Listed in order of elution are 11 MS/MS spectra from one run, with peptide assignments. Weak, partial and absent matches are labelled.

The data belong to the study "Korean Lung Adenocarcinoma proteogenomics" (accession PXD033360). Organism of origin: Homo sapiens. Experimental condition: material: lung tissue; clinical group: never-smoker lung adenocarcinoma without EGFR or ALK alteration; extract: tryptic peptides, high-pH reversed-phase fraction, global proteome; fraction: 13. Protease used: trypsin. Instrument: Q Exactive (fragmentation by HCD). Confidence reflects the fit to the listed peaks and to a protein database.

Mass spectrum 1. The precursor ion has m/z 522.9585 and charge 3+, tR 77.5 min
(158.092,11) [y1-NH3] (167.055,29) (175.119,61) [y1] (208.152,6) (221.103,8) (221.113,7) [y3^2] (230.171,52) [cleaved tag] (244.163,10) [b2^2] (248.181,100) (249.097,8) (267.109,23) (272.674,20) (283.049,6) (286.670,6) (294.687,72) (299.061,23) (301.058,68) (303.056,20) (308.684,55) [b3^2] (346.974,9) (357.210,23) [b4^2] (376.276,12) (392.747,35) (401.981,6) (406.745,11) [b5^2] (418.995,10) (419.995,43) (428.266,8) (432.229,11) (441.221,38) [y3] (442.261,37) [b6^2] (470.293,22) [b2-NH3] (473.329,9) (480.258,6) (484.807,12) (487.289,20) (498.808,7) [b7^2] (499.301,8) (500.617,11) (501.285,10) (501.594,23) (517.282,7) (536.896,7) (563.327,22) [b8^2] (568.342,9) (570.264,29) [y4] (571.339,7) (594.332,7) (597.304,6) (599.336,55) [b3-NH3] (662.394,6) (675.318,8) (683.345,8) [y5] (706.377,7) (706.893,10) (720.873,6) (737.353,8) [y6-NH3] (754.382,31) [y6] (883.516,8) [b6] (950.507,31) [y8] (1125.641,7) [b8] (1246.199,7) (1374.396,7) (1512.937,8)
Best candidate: [+229.1629]-RTEPVALEHER as its M+1 isotope
Reliability: 99%

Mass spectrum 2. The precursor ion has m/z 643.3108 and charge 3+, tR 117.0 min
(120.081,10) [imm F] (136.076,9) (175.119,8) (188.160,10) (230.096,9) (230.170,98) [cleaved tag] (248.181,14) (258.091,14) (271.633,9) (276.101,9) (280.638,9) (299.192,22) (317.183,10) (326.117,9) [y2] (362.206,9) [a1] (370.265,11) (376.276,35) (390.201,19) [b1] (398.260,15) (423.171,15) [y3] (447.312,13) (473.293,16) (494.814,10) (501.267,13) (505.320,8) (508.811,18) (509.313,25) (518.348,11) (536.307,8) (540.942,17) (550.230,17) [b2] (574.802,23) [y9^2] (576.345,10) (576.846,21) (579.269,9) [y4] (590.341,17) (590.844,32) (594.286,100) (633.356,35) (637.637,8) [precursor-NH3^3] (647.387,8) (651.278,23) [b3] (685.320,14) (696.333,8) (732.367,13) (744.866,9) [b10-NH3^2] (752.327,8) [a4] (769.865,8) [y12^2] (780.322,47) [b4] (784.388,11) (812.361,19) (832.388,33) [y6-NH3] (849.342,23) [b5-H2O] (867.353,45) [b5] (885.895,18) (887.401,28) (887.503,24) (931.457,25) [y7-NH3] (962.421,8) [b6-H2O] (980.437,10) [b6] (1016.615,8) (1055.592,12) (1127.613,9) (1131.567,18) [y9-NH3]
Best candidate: [+229.1629]-C[+57.0215]C[+57.0215]TESLVNRRPC[+57.0215]F
Reliability: 99%

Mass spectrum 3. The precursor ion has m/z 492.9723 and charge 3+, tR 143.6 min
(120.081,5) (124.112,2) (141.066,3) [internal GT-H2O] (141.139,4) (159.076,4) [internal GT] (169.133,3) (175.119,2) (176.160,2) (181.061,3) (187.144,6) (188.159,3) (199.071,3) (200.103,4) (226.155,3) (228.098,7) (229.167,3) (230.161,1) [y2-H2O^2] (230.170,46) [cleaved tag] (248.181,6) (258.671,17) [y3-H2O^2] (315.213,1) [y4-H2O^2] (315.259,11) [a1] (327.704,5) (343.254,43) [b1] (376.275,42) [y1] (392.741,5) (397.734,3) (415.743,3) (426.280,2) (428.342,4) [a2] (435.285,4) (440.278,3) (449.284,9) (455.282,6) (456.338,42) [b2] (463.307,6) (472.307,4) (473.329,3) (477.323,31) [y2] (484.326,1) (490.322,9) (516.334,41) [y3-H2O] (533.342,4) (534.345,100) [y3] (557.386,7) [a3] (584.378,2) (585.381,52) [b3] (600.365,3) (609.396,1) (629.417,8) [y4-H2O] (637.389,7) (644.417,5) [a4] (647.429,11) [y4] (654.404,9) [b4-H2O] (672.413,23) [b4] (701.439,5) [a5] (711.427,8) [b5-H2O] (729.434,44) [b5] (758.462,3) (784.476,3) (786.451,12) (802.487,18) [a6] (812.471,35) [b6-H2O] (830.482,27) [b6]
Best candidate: [+229.1629]-LLESGTLGTK[+229.1629]
Reliability: 99%

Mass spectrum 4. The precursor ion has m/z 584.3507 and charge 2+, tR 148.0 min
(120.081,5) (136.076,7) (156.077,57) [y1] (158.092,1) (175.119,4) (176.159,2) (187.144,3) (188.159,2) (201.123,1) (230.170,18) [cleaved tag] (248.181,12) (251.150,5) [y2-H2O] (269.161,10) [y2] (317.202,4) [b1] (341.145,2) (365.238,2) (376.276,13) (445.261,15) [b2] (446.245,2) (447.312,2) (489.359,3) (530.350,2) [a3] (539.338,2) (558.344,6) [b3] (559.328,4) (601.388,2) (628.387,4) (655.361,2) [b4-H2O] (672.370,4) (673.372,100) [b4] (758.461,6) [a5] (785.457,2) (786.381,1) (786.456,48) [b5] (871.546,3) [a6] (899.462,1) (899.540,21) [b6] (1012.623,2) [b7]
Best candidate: [+229.1629]-SQLDIIIH
Reliability: 99%

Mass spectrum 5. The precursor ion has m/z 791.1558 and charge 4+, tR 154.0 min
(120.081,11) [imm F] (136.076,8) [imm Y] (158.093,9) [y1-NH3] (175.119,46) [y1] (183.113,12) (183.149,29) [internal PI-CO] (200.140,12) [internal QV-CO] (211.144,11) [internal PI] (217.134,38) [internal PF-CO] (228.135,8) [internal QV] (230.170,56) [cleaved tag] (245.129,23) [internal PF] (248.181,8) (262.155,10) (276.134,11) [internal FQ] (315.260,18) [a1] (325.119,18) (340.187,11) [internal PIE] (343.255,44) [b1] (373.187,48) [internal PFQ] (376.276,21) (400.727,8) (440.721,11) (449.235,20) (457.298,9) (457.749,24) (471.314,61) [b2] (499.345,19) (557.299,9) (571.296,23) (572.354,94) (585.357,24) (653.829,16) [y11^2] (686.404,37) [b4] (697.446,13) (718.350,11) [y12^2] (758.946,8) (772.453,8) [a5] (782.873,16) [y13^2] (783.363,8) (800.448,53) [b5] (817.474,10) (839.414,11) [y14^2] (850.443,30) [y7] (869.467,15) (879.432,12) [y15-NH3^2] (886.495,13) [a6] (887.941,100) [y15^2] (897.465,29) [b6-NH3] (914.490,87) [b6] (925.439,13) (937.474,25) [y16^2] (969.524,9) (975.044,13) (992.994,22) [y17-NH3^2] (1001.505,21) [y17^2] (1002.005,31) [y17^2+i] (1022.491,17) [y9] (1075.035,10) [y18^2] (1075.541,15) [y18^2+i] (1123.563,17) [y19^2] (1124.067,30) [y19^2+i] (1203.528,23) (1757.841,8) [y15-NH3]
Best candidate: [+229.1629]-IQTNNNPFQVPIEEQRGDYDLNAVR as its M+2 isotope
Reliability: 98%

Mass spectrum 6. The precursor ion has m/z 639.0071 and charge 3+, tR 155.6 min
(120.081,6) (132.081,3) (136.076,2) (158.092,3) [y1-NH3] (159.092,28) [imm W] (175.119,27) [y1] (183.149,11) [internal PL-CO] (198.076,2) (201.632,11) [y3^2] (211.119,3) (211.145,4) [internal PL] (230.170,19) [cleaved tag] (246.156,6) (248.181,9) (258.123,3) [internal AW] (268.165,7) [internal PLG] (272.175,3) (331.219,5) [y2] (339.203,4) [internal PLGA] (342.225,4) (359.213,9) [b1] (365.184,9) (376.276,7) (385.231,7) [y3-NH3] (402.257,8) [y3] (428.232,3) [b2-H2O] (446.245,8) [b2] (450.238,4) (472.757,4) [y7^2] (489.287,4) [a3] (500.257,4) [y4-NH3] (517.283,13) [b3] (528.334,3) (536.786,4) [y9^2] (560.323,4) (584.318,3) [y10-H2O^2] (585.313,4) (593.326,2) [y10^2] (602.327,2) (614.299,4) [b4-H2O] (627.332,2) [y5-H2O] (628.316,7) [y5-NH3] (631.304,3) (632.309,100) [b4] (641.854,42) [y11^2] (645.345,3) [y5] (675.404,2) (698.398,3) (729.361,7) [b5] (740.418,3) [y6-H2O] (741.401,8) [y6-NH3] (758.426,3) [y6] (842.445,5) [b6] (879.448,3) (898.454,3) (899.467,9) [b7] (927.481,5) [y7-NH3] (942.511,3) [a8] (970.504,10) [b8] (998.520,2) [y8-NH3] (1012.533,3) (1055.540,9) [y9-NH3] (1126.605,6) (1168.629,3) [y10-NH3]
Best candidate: [+229.1629]-ESADPLGAWLQDARR as its M+1 isotope
Reliability: 99%

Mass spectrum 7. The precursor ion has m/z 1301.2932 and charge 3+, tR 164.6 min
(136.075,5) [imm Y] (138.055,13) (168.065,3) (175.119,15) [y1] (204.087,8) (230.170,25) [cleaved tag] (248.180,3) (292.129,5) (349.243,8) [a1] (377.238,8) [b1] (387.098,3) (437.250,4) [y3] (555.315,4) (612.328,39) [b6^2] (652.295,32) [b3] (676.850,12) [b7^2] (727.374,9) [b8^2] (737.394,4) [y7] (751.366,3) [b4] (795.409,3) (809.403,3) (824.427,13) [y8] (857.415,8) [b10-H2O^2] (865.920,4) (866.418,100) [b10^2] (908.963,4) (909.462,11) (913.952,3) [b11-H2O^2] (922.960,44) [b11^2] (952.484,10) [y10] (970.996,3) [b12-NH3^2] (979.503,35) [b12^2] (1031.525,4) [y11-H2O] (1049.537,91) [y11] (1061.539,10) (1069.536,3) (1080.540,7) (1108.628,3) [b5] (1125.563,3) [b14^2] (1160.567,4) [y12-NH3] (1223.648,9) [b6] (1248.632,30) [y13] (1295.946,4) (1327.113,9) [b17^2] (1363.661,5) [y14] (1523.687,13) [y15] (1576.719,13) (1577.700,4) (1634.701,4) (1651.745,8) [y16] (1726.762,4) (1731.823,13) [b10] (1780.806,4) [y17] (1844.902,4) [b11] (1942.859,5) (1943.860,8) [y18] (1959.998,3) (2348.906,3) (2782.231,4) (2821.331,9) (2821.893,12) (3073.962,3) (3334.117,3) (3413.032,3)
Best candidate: [+229.1629]-FC[+57.0215]DVK[+229.1629]DETYDLLYQ[+0.9840]QC[+57.0215]DAQPGASGSGVYVR as its M+1 isotope
Reliability: 75%
Other possibilities: [+229.1629]-FC[+57.0215]DVK[+229.1629]DETYDLLYQQC[+57.0215]DAQPGASGSGVYVR as its M+2 isotope (confidence 15%)

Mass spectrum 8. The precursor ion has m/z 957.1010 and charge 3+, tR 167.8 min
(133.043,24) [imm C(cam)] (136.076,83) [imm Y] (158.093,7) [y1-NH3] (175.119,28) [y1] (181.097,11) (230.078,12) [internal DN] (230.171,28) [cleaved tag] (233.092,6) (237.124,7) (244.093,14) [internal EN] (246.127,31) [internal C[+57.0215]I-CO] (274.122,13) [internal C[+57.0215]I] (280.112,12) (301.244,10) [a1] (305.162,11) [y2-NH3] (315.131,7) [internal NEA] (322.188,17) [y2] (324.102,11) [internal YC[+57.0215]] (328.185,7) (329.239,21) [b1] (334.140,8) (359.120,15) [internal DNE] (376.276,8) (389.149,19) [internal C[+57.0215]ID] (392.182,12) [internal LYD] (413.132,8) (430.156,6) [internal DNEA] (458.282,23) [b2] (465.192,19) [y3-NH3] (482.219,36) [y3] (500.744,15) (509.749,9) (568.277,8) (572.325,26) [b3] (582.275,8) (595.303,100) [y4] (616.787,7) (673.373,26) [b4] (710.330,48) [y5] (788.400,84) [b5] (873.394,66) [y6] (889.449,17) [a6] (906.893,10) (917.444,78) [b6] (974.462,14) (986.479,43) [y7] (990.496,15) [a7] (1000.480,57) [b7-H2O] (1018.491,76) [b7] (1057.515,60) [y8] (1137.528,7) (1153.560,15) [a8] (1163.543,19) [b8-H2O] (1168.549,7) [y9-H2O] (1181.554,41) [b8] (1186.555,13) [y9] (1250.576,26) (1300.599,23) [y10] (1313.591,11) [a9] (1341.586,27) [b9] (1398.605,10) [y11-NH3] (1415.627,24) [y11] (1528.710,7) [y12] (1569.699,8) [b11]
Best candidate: [+229.1629]-VENTDETYC[+57.0215]IDNEALYDIC[+57.0215]FR
Reliability: 99%

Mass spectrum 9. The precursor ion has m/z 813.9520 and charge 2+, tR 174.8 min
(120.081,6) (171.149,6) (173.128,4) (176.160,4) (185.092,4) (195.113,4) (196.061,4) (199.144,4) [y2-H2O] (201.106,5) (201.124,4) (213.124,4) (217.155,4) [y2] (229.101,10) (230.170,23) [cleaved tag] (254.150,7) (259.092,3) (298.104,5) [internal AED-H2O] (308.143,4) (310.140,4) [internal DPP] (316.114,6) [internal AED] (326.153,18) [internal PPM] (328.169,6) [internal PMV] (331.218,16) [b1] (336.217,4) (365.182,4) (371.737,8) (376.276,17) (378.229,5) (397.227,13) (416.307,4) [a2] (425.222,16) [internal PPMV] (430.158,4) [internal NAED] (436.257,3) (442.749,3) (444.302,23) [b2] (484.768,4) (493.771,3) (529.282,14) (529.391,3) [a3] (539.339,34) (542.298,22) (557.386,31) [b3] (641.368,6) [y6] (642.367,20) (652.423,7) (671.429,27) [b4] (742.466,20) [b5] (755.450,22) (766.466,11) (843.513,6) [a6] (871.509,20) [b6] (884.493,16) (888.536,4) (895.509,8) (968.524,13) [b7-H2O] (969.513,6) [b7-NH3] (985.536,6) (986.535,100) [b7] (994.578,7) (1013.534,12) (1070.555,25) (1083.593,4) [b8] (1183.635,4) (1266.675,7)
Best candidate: [+229.1629]-TLINAEDPPMVVV
Reliability: 99%

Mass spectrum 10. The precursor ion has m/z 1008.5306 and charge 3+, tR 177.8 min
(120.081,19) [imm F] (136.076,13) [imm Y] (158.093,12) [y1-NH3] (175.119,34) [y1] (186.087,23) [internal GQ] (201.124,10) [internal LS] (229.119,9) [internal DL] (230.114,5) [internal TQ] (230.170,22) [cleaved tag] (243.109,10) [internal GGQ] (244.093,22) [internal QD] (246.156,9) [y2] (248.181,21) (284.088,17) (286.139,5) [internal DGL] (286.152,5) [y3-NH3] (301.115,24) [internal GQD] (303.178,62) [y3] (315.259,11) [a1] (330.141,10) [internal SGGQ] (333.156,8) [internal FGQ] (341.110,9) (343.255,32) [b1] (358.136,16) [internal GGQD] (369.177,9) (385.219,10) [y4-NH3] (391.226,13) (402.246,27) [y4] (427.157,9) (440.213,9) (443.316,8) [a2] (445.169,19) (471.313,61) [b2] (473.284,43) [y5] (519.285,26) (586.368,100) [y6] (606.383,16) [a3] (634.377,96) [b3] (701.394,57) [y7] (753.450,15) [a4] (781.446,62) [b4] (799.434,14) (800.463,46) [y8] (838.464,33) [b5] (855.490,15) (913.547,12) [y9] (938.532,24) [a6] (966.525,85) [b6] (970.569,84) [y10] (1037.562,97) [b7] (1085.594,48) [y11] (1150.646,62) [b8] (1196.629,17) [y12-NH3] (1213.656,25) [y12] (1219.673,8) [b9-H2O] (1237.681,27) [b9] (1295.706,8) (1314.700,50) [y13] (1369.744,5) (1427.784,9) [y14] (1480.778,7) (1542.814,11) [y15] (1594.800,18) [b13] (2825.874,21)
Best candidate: [+229.1629]-LQYFGQALSGGQDLTQDGLVDLAVGAR as its M+2 isotope
Reliability: 90%
Other possibilities: [+229.1629]-LQYFGQALSGGQ[+0.9840]DLTQDGLVDLAVGAR as its M+1 isotope (confidence 10%)

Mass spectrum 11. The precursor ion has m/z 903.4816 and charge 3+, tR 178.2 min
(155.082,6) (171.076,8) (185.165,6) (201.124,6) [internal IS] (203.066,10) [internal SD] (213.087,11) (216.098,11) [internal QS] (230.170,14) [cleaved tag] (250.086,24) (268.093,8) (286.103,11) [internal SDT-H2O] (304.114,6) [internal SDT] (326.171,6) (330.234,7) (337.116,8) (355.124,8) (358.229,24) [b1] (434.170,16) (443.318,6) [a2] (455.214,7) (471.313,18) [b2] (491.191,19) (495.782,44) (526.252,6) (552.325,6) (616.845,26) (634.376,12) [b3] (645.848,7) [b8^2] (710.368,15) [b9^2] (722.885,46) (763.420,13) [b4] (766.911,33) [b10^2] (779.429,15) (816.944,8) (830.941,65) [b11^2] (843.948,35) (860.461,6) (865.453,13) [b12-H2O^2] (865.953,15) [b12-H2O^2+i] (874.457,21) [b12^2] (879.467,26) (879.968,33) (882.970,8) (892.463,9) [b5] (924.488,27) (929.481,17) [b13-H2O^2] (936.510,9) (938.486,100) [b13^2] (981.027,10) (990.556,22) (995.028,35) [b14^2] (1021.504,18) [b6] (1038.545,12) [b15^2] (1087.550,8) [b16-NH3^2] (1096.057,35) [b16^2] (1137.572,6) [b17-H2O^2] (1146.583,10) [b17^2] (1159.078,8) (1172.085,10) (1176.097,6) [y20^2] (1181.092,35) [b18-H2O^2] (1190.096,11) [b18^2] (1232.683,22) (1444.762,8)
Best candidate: [+229.1629]-QLYEEEIRELQSQISDTSVVL
Reliability: 99%